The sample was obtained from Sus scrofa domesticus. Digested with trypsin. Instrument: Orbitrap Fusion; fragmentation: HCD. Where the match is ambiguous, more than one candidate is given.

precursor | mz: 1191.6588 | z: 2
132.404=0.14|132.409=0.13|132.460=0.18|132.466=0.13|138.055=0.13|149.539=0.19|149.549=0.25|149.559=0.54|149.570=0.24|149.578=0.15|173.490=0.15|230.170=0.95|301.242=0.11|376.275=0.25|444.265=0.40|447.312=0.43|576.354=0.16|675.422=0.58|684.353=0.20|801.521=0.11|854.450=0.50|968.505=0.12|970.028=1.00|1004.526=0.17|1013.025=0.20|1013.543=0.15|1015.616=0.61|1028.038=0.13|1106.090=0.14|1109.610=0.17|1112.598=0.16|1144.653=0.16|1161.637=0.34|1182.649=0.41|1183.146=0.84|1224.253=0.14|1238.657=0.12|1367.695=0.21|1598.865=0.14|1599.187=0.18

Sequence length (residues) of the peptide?
14 residues in total.

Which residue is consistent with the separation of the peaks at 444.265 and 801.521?
Taking the difference yields 357.256, in agreement with lysine (K) with a TMT 6/10/11-plex tag, residue mass 357.258.

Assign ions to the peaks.
y1	376.28
y2	447.31
y3	576.35
y4	675.42
y7	1109.61
y8	1238.66
y9	1367.70
y9++	684.35
y12++	970.03
b2	444.27
b3	801.52
b5	1015.62
b6	1144.65
b10++	854.45
b12++	968.51
a1	301.24
precursor-H2O++	1182.65
precursor-NH3++	1183.15
cleaved tag	230.17

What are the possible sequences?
{"(tmt)-VDK(tmt)VDEERYDVEAK(tmt)": "99%"}